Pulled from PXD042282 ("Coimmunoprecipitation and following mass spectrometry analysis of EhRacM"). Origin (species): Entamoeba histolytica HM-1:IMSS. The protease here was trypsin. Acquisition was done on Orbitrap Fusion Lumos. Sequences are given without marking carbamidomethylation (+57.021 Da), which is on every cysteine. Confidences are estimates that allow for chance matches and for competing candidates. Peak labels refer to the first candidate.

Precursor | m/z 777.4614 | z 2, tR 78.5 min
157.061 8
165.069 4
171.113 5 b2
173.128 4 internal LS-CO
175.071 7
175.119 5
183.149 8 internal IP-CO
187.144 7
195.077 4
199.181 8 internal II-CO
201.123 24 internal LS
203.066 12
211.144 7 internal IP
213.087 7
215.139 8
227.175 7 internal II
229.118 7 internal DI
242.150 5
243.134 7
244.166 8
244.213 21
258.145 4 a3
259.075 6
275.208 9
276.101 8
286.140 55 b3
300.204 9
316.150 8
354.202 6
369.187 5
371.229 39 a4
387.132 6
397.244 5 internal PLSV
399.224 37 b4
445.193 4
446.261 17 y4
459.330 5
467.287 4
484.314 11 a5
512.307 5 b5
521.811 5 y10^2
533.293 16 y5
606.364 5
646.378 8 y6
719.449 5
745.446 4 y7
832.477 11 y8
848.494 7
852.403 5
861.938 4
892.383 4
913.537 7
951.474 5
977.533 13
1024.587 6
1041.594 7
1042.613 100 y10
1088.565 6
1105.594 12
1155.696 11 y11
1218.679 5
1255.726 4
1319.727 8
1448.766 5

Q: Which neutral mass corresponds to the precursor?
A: The m/z less the proton mass (1.00728), all multiplied by 2, is 1552.908 Da.

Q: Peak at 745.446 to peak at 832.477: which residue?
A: Measured gap 87.031 versus residue mass 87.032: a match to serine (S).

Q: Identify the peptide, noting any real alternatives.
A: {"LGDIIPLSVISPTTK": "99%"}

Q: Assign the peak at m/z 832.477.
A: m/z 832.477 is assigned as y8, that is, the last 8 residues (SVISPTTK), charge 1+.

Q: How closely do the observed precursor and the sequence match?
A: m/z calculated: 777.4611. Resulting error: +0.4 ppm.

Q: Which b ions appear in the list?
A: b2, b3, b4 and b5.